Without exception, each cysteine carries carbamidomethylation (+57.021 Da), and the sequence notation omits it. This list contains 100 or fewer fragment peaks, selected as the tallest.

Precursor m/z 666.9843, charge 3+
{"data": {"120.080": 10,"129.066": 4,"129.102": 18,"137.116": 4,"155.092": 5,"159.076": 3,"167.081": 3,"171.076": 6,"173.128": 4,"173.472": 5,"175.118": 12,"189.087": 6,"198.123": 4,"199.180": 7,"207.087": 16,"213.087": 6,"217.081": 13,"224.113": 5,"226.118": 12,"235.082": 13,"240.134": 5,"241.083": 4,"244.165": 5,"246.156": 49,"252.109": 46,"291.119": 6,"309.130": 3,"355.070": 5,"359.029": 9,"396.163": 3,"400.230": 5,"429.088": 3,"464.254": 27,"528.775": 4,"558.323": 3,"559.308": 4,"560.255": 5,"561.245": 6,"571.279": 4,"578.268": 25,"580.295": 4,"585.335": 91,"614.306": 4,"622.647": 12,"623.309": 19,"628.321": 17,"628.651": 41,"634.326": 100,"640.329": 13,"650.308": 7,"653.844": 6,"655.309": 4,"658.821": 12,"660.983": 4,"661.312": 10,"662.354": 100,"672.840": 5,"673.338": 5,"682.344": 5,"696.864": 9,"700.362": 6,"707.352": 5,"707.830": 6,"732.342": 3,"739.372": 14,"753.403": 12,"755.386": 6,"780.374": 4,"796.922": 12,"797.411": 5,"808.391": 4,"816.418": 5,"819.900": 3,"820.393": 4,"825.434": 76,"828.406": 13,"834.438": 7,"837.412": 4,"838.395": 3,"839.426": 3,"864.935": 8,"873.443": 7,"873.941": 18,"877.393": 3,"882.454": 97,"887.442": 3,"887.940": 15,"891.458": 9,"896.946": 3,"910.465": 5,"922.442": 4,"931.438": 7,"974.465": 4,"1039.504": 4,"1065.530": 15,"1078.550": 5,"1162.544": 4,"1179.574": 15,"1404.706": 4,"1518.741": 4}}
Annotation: 175.118 y1 | 213.087 int DP | 224.113 a2 | 235.082 b2-NH3 | 246.156 y2 | 252.109 b2 | 291.119 b3-H2O | 309.130 b3 | 396.163 b4 | 464.254 y8 2+ | 528.775 y9 2+ | 578.268 b6-H3PO4 | 585.335 y5 | 634.326 parent-H3PO4 3+ | 653.844 y12-NH3 2+ | 658.821 b13-H3PO4 2+ | 660.983 parent-H2O 3+ | 661.312 parent-NH3 3+ | 662.354 y12 2+ | 696.864 y13-H3PO4 2+ | 700.362 y6 | 707.352 b14-H3PO4 2+ | 732.342 b8-H3PO4 | 753.403 y14-H3PO4 2+ | 796.922 y15-H3PO4 2+ | 797.411 y15-H3PO4 2+ iso1 | 825.434 y16-H3PO4 2+ | 828.406 b16-H3PO4 2+ | 877.393 b16 2+ | 882.454 y17-H3PO4 2+ | 910.465 y8-NH3 | 922.442 y17-H2O 2+ | 931.438 y17 2+ | 974.465 b10-H3PO4
First choice: HNGSLS(ph)PGLEARDPLEAR (confident, 99%)
Modified residues: phosphorylation on S6
Theoretical neutral mass: 1997.9320 Da
Cleavages seen: 11 of 17
Taxon: Homo sapiens
Precursor neutral mass: 1997.931 Da
Order not fixed by the main ion series: L5-S6, P7-L9, A11-R12, P14-E16

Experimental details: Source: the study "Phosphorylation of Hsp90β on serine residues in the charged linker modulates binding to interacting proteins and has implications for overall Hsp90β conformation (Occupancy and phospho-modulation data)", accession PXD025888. This sample is of Homo sapiens origin. Which instrument? Orbitrap Fusion.